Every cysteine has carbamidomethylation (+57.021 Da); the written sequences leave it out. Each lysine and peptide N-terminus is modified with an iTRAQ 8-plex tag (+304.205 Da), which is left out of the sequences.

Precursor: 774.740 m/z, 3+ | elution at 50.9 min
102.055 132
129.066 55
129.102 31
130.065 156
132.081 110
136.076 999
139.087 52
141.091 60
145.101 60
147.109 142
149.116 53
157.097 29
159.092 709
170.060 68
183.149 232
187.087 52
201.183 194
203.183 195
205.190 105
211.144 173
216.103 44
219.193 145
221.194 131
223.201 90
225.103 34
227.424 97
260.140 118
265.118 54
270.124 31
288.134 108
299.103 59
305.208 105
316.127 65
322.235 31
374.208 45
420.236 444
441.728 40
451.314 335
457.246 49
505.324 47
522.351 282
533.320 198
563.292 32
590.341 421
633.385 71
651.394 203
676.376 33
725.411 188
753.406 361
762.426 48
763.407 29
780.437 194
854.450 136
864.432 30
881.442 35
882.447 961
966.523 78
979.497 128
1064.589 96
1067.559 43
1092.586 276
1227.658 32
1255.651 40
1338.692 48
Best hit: DLGYEPLYTWEEAK (confidence 99%)
PTMs: only the fixed ones
Cleavages seen: 13 of 13
Source protein: 3 beta-hydroxysteroid dehydrogenase/Delta 5-->4-isomerase (3BHSD, A0A8C2NC53)
Organism: Capra hircus
Peak assignments: {"E immonium": 102.055, "Y immonium": 136.076, "W immonium": 159.092, "internal PL-CO": 183.149, "internal PL": 211.144, "internal TW-CO": 260.140, "internal YT": 265.118, "internal TW-H2O": 270.124, "internal TW": 288.134, "tag ion": 305.208, "internal WE": 316.127, "b1": 420.236, "y1": 451.314, "a2": 505.324, "y2": 522.351, "b2": 533.320, "b3": 590.341, "y3-H2O": 633.385, "y3": 651.394, "a4": 725.411, "b4": 753.406, "y4-H2O": 762.426, "y4-NH3": 763.407, "y4": 780.437, "a5": 854.450, "b5-H2O": 864.432, "b5": 882.447, "y5": 966.523, "b6": 979.497, "a7": 1064.589, "y6": 1067.559, "b7": 1092.586, "b8": 1255.651, "b9-H2O": 1338.692}

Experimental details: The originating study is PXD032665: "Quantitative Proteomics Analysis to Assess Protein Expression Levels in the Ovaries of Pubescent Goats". This one is from Capra hircus. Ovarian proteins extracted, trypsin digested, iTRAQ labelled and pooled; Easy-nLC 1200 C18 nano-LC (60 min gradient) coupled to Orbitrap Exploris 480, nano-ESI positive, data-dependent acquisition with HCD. The sample: strain: Anhui white goat; material: ovary; itraq mix: prepubertal and pubertal ovaries. The digestion used trypsin.